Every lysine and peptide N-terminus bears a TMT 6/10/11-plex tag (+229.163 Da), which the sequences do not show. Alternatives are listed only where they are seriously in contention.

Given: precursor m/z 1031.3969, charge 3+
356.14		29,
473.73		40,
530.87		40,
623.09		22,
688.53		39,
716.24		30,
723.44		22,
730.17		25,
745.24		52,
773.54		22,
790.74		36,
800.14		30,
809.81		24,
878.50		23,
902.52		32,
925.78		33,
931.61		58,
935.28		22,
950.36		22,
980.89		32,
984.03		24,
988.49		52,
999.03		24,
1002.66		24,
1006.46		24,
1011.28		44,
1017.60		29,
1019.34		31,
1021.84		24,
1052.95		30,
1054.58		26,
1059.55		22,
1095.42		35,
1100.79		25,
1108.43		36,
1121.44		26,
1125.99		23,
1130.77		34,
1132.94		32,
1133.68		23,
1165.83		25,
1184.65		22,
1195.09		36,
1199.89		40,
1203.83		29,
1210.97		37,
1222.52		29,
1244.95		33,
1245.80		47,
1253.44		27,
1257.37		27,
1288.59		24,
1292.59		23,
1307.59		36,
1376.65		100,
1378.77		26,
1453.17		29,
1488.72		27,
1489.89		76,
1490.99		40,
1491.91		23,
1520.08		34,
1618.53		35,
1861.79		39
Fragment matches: 730.17 y7 | 773.54 b5 | 902.52 b6 +E | 1017.60 b7 +D | 1130.77 b8 +I | 1245.80 b9 +D | 1376.65 b10 +M | 1489.89 b11 +I | 809.81 b12(2+) +E | 1861.79 b14 +NE | 931.61 b14(2+) | 1052.95 b16(2+) +NE | 1210.97 b19(2+) +EEG | 1019.34 y10-H3PO4 | 1133.68 y11-H3PO4 | 988.49 y9 or b15(2+) | 999.03 p-H3PO4(3+) | 1490.99 b11 isotope
Shortlist:
  EGDLEEDIDMIENENEEEGS(ph)DDGAE - 99%
Chemical formula: C116[13C]4H184N28[15N]O62PS
Theoretical neutral mass: 3091.1699 Da
Error: -0.3 ppm
Explained intensity: 35%
Bond coverage: 12 of 24
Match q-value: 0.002
Protein: Interleukin enhancer-binding factor 2 homolog (CG5641, Q9VG73)
Protein positions: 372-396
Organism: Drosophila melanogaster
Residues the ladder does not order: E1-E5, N13-E14, N15-E16, S20-E25

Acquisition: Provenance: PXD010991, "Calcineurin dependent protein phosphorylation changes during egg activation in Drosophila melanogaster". Sample organism: Drosophila melanogaster. The study examines how the calcium-activated phosphatase calcineurin regulates protein phosphorylation and abundance during egg stimulation in Drosophila. Mature oocytes and activated unfertilized eggs from control females and from females with germline calcineurin perturbation (CanB2 knockdown or constitutively active CnA) were compared by TMT10plex-labelled global proteomics and TiO2-enriched phosphoproteomics. Conditions of this sample: material: mature oocytes and activated unfertilized eggs (mixed in TMT set); extract: global proteome (high-pH reversed-phase fractions combined); mixed conditions: control and calcineurin-perturbed germline, oocyte and activated egg. Protease: trypsin. Data acquired on Orbitrap Fusion. Fragment masses are of low resolution, good to about 0.5 m/z.